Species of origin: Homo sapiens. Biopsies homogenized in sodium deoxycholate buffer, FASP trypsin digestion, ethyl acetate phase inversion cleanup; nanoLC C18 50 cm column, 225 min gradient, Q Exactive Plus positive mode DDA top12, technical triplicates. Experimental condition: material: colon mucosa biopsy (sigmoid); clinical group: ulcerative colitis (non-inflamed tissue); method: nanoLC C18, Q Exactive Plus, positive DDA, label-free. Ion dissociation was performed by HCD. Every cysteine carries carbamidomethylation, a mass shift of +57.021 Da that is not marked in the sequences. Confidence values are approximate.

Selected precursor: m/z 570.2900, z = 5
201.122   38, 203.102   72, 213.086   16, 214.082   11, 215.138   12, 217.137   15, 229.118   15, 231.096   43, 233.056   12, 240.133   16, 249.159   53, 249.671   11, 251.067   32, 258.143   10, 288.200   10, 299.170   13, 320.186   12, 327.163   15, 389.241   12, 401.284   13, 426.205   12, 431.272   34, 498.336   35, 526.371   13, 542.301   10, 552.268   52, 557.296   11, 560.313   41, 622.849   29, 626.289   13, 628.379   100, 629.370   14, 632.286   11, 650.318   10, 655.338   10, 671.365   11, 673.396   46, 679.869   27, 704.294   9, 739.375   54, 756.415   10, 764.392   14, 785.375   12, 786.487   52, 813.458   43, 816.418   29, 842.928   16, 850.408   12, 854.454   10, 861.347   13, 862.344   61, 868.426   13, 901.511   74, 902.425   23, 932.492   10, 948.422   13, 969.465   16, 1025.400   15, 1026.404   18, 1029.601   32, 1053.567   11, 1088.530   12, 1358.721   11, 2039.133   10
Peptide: AVTELGRPDAEYWNSQKDLLEQKR as its M+1 isotope
Probability: 80%
Competing matches: AVTELGRPDAEYWN(+0.98)SQKDLLEQKR [5%]
Peak assignments for the first candidate:
431.272 → y3
560.313 → y4
673.396 → y5
786.487 → y6
901.511 → y7
1029.601 → y8
622.849 → y10^2
1358.721 → y11
679.869 → y11^2
542.301 → y4-H2O
671.365 → y11-NH3^2
764.392 → y12-NH3^2
426.205 → internal-GRPD